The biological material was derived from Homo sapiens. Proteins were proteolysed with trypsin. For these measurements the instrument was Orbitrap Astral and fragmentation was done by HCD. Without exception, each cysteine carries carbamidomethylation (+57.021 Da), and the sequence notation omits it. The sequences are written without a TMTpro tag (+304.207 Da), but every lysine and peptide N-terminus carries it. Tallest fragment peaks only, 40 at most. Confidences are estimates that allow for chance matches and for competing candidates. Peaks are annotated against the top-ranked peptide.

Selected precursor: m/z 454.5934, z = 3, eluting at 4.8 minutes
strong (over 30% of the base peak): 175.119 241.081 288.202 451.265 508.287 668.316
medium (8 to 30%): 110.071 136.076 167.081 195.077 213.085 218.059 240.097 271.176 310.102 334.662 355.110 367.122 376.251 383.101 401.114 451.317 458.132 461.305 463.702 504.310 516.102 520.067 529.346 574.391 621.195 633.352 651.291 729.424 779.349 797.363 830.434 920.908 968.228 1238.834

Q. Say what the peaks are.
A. y1+ (175.119) | y2+ (288.202) | y4+ (529.346) | y6+ (729.424) | b1+ (376.251) | b2+ (504.310) | b3+ (633.352) | y2-NH3+ (271.176)

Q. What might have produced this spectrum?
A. AQEAEQLLR [very high, 99%]

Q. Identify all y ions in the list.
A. y1, y2, y4 and y6.